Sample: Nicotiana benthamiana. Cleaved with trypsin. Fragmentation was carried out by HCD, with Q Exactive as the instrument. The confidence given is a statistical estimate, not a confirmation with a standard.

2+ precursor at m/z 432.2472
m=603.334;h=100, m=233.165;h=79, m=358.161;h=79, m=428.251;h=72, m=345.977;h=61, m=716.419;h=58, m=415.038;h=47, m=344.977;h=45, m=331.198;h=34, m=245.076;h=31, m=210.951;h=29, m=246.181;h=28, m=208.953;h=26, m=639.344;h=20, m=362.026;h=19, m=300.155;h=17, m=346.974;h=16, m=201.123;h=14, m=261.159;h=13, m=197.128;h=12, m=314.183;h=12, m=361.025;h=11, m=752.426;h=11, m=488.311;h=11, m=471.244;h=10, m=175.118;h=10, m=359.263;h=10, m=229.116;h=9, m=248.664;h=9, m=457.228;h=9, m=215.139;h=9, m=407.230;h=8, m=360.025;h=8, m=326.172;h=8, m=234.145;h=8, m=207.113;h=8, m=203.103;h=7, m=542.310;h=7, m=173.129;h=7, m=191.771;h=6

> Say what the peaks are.
603.334 is y5+ | 233.165 is a2+ | 358.161 is internal LDE | 716.419 is y6+ | 246.181 is y2+ | 261.159 is b2+ | 488.311 is y4+ | 471.244 is internal LDEL | 359.263 is y3+ | 457.228 is internal DELV

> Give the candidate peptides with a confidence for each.
- FLDELVK (0.95)

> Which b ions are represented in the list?
b2.